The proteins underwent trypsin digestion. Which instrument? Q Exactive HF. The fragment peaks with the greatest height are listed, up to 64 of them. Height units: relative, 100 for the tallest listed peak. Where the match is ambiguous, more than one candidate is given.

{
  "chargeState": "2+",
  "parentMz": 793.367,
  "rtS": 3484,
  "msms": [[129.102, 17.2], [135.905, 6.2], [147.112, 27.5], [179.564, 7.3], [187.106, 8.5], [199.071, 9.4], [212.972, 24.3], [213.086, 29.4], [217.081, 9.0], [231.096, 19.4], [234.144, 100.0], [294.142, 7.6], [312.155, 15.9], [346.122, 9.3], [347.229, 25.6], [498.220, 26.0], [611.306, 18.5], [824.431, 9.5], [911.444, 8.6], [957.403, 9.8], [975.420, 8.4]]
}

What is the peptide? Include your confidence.
ETVSEESNVLC(triox)LSK
Probability correct: 0.90

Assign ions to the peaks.
y1-H2O = 129.102; y1 = 147.112; VS internal = 187.106; SE-H2O internal = 199.071; b2-H2O = 213.086; SE internal = 217.081; b2 = 231.096; y2 = 234.144; b3-H2O = 312.155; SEE internal = 346.122; y3 = 347.229; y4 = 498.220; y5 = 611.306; y8 = 911.444; b9-H2O = 957.403; b9 = 975.420

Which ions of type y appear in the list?
y1, y2, y3, y4, y5 and y8.